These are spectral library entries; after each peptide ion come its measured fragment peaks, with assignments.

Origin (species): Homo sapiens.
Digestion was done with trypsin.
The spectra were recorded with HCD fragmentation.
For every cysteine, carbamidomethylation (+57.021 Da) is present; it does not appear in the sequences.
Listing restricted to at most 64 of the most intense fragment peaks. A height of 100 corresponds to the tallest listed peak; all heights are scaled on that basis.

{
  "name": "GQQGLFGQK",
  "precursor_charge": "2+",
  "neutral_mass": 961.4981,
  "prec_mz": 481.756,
  "data": [[110.071, 16.0], [120.081, 23.8, "Imm-F"], [129.066, 22.8], [129.102, 100.0, "y1-H2O+"], [130.086, 22.6, "y1-NH3+"], [136.076, 19.9], [141.066, 24.3], [141.103, 6.3], [147.113, 37.2, "y1+"], [152.035, 14.9], [155.082, 10.5], [159.077, 14.6], [159.092, 26.0], [159.113, 15.0], [169.061, 45.3, "b2-NH3+"], [175.119, 19.5], [183.149, 7.6], [186.088, 58.8, "b2+"], [187.071, 7.3], [187.144, 8.8], [201.124, 6.1], [211.144, 10.4], [215.139, 6.8], [222.124, 8.2], [239.113, 5.9], [240.098, 10.6], [240.135, 12.5, "y4++"], [257.161, 11.5, "y2-H2O+"], [258.145, 18.3, "y2-NH3+"], [275.172, 9.2, "y2+"], [280.155, 24.1], [284.172, 7.8], [297.119, 11.9, "b3-NH3+"], [297.157, 6.2], [299.172, 11.0, "int. QGL"], [315.166, 12.0, "y3-NH3+"], [331.198, 11.2], [332.193, 55.0, "y3+"], [333.156, 10.4, "int. FGQ"], [351.203, 11.2], [365.182, 11.6], [380.211, 15.7], [401.218, 9.0], [429.214, 8.3], [440.122, 8.5], [456.216, 10.6], [458.238, 6.8], [462.253, 19.6], [479.262, 59.9, "y4+"], [486.235, 7.7], [488.262, 13.0], [559.303, 51.2], [589.309, 12.5], [592.346, 11.4, "y5+"], [599.378, 7.4], [600.381, 10.9], [634.304, 6.7], [646.334, 19.1], [649.367, 63.6, "y6+"], [678.429, 11.4], [759.415, 18.2], [760.399, 46.2, "y7-NH3+"], [775.388, 14.2], [777.427, 31.7, "y7+"]]
}
Confidence: 0.99